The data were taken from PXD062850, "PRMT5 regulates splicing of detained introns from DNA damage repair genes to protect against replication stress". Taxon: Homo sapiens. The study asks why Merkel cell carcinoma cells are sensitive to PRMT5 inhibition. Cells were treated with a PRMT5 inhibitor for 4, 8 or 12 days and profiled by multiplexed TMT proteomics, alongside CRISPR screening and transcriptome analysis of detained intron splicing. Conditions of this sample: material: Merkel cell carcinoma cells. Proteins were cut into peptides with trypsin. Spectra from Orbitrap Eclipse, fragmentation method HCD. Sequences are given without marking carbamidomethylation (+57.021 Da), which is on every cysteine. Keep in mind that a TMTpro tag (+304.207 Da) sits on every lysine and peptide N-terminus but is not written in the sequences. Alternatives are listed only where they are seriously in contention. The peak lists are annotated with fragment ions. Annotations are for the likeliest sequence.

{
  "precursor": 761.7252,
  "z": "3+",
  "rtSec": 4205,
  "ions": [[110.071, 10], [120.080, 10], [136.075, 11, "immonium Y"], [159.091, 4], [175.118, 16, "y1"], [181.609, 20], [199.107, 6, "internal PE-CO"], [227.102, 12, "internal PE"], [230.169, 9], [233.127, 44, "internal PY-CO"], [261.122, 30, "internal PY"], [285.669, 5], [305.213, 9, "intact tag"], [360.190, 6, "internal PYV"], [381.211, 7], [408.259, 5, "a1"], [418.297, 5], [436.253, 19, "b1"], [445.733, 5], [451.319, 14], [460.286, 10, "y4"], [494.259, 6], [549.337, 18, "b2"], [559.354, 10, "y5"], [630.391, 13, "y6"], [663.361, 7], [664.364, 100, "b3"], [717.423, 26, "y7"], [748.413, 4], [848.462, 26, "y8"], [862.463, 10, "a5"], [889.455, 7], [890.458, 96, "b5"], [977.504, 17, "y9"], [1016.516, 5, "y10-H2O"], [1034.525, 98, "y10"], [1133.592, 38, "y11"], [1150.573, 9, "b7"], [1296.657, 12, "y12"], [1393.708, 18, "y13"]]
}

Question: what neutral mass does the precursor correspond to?
2282.154 Da, i.e. (m/z − 1.00728) × 3.

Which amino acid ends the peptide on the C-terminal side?
Arginine, R.

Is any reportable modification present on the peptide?
The answer is no.

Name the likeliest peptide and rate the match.
1. MLDPEPYVGEMSAVTLAR (99%)

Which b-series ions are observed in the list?
b1, b2, b3, b5 and b7.

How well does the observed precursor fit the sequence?
By calculation the m/z is 761.7277, which means an error of -3.2 ppm.

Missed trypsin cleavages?
None present.

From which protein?
Cullin-associated NEDD8-dissociated protein 2 (CAND2, O75155), residues 560 to 577.